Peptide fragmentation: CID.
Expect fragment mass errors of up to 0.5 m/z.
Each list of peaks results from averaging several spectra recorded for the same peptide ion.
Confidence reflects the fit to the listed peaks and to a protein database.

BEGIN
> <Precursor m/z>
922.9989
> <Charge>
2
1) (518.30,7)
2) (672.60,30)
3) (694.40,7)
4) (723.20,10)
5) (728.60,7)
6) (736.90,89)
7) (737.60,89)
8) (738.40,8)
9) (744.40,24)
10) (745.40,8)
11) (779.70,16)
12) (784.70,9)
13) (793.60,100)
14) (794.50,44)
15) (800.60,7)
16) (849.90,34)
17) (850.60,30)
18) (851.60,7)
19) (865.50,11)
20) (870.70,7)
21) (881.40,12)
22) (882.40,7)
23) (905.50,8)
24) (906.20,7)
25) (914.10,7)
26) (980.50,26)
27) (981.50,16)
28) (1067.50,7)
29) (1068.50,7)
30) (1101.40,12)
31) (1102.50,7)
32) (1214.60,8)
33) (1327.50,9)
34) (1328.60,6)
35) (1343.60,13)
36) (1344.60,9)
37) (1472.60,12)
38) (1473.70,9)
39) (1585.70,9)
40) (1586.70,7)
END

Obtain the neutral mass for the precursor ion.
With 1.00728 as the proton mass, (m/z − 1.00728) × 2 = 1843.983 Da.

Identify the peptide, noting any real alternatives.
VVYRPEHVSFEELLK (99%)

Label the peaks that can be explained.
865.50 y7
1101.40 y9
1327.50 y11
518.30 b4
744.40 b6
881.40 b7
980.50 b8
1067.50 b9
1214.60 b10
1343.60 b11
672.60 b11^2
1472.60 b12
736.90 b12^2
1585.70 b13
793.60 b13^2
849.90 b14^2
914.10 prec-H2O^2
745.40 b6 13C
882.40 b7 13C
981.50 b8 13C
1102.50 y9 13C
1328.60 y11 13C
1344.60 b11 13C
1473.70 b12 13C
1586.70 b13 13C

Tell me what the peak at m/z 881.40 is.
m/z 881.40 represents b7, namely the first 7 residues (VVYRPEH), charge 1+.

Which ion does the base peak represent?
m/z 793.60, ion b13^2, the first 13 residues (VVYRPEHVSFEEL), charge 2+.

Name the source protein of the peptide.
Mitochondrial peptide methionine sulfoxide reductase (Msra, Q923M1), residues 119 to 133.

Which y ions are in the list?
y7, y9 and y11.